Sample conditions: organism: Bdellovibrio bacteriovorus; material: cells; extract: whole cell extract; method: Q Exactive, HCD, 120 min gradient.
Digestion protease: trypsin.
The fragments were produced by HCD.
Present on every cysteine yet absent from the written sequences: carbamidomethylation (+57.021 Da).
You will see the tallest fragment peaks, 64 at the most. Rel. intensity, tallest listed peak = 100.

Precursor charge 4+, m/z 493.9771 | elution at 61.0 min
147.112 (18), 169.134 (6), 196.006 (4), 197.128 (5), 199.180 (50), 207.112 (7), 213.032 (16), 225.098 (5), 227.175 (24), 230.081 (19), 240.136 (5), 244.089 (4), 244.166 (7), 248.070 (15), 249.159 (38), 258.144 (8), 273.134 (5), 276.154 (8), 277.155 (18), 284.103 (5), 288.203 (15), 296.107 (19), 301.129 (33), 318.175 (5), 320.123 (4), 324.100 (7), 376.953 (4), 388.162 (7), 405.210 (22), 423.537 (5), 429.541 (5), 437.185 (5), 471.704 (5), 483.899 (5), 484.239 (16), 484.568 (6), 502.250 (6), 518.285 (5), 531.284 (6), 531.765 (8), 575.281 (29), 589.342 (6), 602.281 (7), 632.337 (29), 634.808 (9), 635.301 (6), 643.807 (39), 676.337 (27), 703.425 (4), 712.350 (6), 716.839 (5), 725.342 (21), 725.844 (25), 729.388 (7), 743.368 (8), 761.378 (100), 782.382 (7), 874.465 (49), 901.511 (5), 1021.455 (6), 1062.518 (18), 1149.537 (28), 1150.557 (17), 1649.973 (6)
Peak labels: 643.807 y11^2, 575.281 y10^2, 1149.537 y10, 725.844 y12^2+i, 725.342 y12^2, 147.112 y1, 1062.518 y9, 484.239 y4-H2O, 248.070 b2, 634.808 y11-H2O^2, 276.154 y2, 531.765 y9^2, 258.144 y2-H2O, 729.388 y6, 388.162 internal YHS, 712.350 y6-NH3, 502.250 y4, 635.301 y11-NH3^2, 716.839 y12-NH3^2, 429.541 y11^3, 437.185 internal CYL, 483.899 y12^3
Best match: SCYLYHSGEFARPEEK
Assignment confidence: confident, 99%
Runners-up: -
Mods: only the fixed ones
Theoretical neutral mass: 1971.8785 Da
Mass error: +0.4 ppm
Intensity explained: 32%
Backbone bonds with an ion: 9 of 15
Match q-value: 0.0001
From protein: PilT twitching motility protein PilT (pilT, Q6MMW3)
Protein positions: 168-183
Species: Bdellovibrio bacteriovorus
Observed mass: 1971.879 Da
Residues whose order the peaks leave open: S1-C2, Y3-L4, G8-F10, A11-R12, P13-E14
Probable co-eluting peptide: ILENLSGNK (2+), giving 227.175 b2, 318.175 y3, 405.210 y4, 632.337 y6, 761.378 y7, 874.465 y8